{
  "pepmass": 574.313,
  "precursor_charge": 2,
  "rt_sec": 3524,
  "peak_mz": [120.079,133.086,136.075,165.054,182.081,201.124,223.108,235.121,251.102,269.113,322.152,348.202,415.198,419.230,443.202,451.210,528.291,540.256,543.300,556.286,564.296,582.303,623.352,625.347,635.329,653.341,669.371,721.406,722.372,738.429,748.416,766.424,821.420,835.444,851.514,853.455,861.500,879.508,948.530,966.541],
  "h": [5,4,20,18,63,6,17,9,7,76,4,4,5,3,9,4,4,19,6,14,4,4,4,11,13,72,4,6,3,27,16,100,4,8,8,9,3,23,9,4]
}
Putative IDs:
1. IPHSFALISY: 0.99
Mods: none; Explained intensity: 82%; Bonds covered: 6 of 9; Protein: DnaJ homolog subfamily C member 11 (DNAJC11, Q9NVH1); Position in protein: 301-310
Peak identities:
ion	m/z
imm F	120.08
imm Y	136.08
y1	182.08
int. IS	201.12
int. PH	235.12
y2-18	251.10
y2	269.11
int. PHS	322.15
b3	348.20
int. SFAL	419.23
int. HSFA	443.20
int. PHSFA	540.26
b5-18	564.30
b5	582.30
a6	625.35
b6-18	635.33
b6	653.34
a7	738.43
b7-18	748.42
b7	766.42
a8	851.51
b8-18	861.50
b8	879.51
b9-18	948.53
b9	966.54

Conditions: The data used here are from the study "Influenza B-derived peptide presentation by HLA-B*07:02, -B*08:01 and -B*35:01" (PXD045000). The sample was prepared from Homo sapiens. Conditions of this sample: strain: C1R.B*35:01; material: B-lymphoblastoid cells; genotype: transfected with HLA-B*35:01; treatment: uninfected; extract: HLA class I peptides immunopurified with W6/32 antibody; fraction: pool 9. Digestion enzyme: none used. The peptides were measured on Q Exactive.